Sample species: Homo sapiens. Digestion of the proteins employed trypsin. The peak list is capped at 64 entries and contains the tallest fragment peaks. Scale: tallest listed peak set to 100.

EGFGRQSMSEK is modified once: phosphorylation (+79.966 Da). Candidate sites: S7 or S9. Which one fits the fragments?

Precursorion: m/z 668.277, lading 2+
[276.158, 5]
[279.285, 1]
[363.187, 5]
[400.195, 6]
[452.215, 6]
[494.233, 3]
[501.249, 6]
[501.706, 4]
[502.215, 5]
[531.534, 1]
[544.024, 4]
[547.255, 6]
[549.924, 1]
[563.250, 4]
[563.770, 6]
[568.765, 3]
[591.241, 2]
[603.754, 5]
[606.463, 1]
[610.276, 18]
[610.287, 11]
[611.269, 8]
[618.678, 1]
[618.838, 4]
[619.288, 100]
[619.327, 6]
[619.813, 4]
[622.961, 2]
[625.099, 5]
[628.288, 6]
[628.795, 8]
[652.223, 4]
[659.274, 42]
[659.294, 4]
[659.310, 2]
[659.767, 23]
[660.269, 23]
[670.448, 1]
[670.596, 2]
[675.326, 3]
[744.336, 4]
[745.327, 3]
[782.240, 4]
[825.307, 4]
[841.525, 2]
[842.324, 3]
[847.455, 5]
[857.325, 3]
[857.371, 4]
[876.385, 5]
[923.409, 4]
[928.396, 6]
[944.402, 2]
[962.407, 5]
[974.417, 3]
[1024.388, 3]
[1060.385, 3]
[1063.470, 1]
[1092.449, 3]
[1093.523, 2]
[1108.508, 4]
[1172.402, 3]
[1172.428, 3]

The fragment evidence, y3 at 363.187, y4 at 494.233 and b7 at 842.324, agrees with S7 but not with S9. The position is S7, as in EGFGRQS[Phospho]MSEK.

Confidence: 99%
Marked peaks: 276.158 y2, 363.187 y3, 494.233 y4, 501.706 y8^2, 547.255 b5, 563.250 y5-H3PO4, 603.754 y10^2, 619.288 parent-H3PO4^2, 659.274 parent-H2O^2, 659.767 parent-NH3^2, 660.269 parent-NH3^2 M+1, 675.326 b6, 744.336 b7-H3PO4, 825.307 b7-NH3, 842.324 b7, 962.407 b9-H3PO4, 1060.385 b9, 1108.508 y10-H3PO4, 1172.402 b10-NH3